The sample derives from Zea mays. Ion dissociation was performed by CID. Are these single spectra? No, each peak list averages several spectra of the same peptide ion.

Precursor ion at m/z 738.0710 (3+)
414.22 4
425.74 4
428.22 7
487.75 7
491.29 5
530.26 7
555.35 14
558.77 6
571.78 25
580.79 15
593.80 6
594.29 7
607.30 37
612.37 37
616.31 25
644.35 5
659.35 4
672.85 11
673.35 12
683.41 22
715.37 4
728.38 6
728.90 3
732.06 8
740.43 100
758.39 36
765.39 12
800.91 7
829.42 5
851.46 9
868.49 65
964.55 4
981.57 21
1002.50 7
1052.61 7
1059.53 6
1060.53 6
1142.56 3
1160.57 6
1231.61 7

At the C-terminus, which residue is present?
Arginine, written R.

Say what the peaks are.
y5 (555.35) | y6 +G (612.37) | y7 +A (683.41) | y8 +G (740.43) | y9 +Q (868.49) | y10 +L (981.57) | y10²⁺ (491.29) | y11 +A (1052.61) | b6 (644.35) | b7 +N (758.39) | b8²⁺ +P (428.22) | b9 +F (1002.50) | b10 +G (1059.53) | b10²⁺ (530.26) | b11 +T (1160.57) | b11²⁺ (580.79) | b12 +A (1231.61) | b12²⁺ (616.31) | b13²⁺ +L (672.85) | b15²⁺ +QG (765.39) | b16²⁺ +A (800.91) | b17²⁺ +G (829.42) | y9-NH3 (851.46) | y10-NH3 (964.55) | b11-H2O (1142.56) | b11-H2O²⁺ (571.78) | b12-H2O²⁺ (607.30) | precursor-H2O³⁺ (732.06) | b13²⁺ iso1 (673.35) | b10 iso1 (1060.53)

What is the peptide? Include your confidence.
PIHPQANPFGTALQGAGPGLIR - near certain, 99%

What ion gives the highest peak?
The peak at m/z 740.43 is assigned to y8, which represents the last 8 residues (GAGPGLIR), charge 1+.

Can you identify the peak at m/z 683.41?
The ion y7 accounts for m/z 683.41: the last 7 residues (AGPGLIR), charge 1+.

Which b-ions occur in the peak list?
b6, b7, b8, b9, b10, b11, b12, b13, b15, b16 and b17.

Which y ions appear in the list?
y5, y6, y7, y8, y9, y10 and y11.